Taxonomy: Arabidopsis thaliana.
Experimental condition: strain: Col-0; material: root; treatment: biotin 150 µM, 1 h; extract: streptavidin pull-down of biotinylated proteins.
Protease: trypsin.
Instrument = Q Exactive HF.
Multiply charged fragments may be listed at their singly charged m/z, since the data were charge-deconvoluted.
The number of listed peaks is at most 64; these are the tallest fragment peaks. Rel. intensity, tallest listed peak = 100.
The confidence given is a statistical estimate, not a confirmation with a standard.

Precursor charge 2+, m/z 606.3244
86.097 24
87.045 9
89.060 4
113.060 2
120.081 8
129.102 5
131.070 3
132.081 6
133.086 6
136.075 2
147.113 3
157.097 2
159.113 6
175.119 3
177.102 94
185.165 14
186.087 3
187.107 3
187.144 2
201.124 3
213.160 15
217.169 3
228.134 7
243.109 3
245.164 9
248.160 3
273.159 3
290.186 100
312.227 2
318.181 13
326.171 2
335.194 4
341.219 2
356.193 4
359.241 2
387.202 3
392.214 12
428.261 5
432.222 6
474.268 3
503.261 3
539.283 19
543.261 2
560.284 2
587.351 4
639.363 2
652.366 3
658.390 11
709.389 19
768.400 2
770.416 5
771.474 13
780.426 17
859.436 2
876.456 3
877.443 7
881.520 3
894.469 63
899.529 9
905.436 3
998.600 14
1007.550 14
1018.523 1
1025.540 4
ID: [+57.0215]-FLNAGIFGSTK
Confidence: 0.80
Interpreted peaks: 86.097 = imm(L/I); 120.081 = imm(F); 129.102 = y1-18; 147.113 = y1; 177.102 = a1; 186.087 = NA internal; 228.134 = LN internal; 243.109 = NAG internal; 248.160 = y2; 290.186 = a2; 318.181 = b2; 335.194 = y3; 356.193 = LNAG internal; 392.214 = y4; 432.222 = b3; 503.261 = b4; 539.283 = y5; 543.261 = b5-17; 560.284 = b5; 652.366 = y6; 709.389 = y7; 780.426 = y8; 876.456 = y9-18; 894.469 = y9; 1007.550 = y10